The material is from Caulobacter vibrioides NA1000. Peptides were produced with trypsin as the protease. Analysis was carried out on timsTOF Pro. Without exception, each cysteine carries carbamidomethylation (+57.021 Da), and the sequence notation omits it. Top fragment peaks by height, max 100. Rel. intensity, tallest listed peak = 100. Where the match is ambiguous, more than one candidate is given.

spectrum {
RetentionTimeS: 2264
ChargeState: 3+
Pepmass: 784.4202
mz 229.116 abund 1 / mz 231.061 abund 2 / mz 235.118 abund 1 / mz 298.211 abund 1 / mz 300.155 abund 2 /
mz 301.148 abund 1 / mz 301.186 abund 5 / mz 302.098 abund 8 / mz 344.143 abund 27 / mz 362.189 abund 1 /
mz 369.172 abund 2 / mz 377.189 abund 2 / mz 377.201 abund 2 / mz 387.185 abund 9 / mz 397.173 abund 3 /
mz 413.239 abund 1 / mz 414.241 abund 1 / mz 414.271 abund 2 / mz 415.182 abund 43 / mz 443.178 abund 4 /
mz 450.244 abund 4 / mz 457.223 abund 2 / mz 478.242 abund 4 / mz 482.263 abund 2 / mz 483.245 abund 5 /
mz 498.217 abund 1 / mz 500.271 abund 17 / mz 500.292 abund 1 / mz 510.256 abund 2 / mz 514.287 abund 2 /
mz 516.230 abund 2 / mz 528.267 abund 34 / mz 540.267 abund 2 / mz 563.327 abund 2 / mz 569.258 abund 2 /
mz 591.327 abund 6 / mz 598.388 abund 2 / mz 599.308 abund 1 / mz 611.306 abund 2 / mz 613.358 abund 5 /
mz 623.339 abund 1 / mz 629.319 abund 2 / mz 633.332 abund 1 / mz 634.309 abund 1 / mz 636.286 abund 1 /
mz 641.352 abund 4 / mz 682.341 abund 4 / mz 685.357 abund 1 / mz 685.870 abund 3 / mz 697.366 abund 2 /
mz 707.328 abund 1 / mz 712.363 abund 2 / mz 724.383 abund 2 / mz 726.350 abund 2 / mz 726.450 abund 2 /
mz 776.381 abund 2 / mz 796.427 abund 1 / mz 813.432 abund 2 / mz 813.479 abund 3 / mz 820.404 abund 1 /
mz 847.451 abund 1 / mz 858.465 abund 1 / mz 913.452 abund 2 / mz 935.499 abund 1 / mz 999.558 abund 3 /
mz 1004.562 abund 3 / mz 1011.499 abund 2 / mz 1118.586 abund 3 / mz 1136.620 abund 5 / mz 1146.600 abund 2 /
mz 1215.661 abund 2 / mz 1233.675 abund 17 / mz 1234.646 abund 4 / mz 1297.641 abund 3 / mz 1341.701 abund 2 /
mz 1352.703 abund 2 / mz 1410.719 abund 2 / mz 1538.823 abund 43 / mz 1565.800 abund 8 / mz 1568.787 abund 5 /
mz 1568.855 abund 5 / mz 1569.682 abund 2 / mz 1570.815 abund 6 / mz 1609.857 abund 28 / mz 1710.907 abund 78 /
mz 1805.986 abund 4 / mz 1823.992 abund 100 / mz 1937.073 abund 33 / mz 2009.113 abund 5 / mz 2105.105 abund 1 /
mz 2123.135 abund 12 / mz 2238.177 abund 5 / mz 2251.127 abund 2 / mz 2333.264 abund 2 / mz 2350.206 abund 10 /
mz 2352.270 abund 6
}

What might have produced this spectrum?
LDDAIITAPAHPHWSGAALIGPK
Estimated probability: 0.99
Also possible: n/a

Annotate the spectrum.
b2+ 229.116, int DD 231.061, int HP 235.118, int AII 298.211, int DAI 300.155, y3+ 301.186, int DDA 302.098, b3+ 344.143, a4+ 387.185, b4-H2O+ 397.173, int DAII 413.239, y4+ 414.271, b4+ 415.182, a5+ 500.271, b5-H2O+ 510.256, b5+ 528.267, int PAHPH 540.267, y6+ 598.388, a6+ 613.358, b6-H2O+ 623.339, int PHWSGA 636.286, b6+ 641.352, y13++ 685.870, b7-H2O+ 724.383, int PAHPHW 726.350, y8+ 726.450, y16-H2O++ 796.427, b8+ 813.432, y9+ 813.479, y17-NH3++ 847.451, y10+ 999.558, y20++ 1004.562, b11+ 1118.586, y11+ 1136.620, y12+ 1233.675, b13+ 1352.703, y15+ 1538.823, y16+ 1609.857, y17+ 1710.907, y18-H2O+ 1805.986, y18+ 1823.992, y19+ 1937.073, y21-H2O+ 2105.105, y21+ 2123.135, y22+ 2238.177